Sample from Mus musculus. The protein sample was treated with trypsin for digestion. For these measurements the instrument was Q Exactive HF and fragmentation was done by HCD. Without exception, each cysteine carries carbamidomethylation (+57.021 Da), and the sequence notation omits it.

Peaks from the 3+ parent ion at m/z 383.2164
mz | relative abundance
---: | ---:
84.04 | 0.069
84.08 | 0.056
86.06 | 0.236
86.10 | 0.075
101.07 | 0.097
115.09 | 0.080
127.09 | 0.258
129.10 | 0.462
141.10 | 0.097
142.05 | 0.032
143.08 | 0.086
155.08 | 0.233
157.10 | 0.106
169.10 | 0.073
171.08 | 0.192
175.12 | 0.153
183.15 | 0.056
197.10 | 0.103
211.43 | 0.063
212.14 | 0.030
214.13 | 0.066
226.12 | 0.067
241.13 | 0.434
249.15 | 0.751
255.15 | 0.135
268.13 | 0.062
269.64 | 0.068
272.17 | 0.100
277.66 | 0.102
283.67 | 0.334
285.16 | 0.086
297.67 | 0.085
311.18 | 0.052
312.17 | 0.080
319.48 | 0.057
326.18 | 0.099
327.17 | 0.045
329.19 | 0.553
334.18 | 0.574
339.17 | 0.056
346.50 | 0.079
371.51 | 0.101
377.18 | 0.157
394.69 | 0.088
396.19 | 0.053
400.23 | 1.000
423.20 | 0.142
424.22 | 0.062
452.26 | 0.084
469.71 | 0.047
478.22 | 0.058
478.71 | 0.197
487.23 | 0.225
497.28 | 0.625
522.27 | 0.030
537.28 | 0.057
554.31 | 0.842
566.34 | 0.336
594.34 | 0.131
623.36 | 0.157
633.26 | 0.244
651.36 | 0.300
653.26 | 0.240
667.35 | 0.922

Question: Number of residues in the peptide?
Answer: The peptide is 11 residues long.

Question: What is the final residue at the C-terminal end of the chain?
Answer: Arginine [R].

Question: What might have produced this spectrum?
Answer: GPRSRPAPGPR
Assignment confidence: high, 90%

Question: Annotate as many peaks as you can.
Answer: 127.09: a2, 155.08: b2, 175.12: y1, 226.12: internal APG, 249.15: y5^2, 255.15: y2-NH3, 272.17: y2, 297.67: y6^2, 311.18: b3, 329.19: y3, 497.28: y5, 594.34: y6

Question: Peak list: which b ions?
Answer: b2 and b3.

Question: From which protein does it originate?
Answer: Na+/K+ transporting ATPase interacting 2 (Nkain2, F7C7C4), residues 98 to 108.

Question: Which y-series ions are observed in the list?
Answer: y1, y2, y3, y5 and y6.

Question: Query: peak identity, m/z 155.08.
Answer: The signal at m/z 155.08 corresponds to b2, namely the first 2 residues (GP), charge 1+.